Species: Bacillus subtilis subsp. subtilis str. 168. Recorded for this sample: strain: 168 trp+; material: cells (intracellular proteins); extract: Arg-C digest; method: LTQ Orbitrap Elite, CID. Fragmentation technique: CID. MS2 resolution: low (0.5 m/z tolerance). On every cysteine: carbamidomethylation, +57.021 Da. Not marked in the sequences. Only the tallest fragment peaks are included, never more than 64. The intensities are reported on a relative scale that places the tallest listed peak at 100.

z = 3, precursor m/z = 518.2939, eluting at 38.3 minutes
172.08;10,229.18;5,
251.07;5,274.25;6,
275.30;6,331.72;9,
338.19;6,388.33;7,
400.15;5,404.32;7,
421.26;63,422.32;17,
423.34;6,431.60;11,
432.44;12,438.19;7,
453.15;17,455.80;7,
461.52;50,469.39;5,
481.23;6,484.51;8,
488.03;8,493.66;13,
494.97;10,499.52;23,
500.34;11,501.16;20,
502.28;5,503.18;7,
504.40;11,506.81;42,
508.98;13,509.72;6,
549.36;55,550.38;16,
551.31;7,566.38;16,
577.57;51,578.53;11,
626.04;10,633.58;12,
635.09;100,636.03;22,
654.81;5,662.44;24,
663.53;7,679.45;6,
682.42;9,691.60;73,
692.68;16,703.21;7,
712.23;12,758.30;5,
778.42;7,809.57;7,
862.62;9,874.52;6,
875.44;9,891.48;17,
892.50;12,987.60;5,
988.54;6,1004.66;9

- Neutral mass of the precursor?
  Result 1551.860 Da; calc: (m/z − 1.00728) × 3.

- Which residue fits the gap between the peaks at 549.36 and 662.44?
  The interval measures 113.08 and matches leucine or isoleucine (L/I), residue mass 113.08.

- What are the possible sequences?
  #1 GNLDKYSLLKFVR, 0.90

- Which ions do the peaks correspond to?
  b2 172.08; y2 274.25; y4^2+ 275.30; y5^2+ 331.72; y6^2+ 388.33; b4 400.15; y3-NH3 404.32; y3 421.26; y3 isotope 422.32; y7^2+ 431.60; y11^3+ 461.52; y12^3+ 499.52; y8-H2O^2+ 504.40; y4 549.36; y4 isotope 550.38; y9^2+ 577.57; y10-H2O^2+ 626.04; y10^2+ 635.09; y5 662.44; y5 isotope 663.53; y11-H2O^2+ 682.42; y11^2+ 691.60; b7 778.42; y7 862.62; b8 891.48; b8 isotope 892.50; b9 1004.66

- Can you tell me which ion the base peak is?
  At m/z 635.09: y10^2+, corresponding to the last 10 residues (DKYSLLKFVR), charge 2+.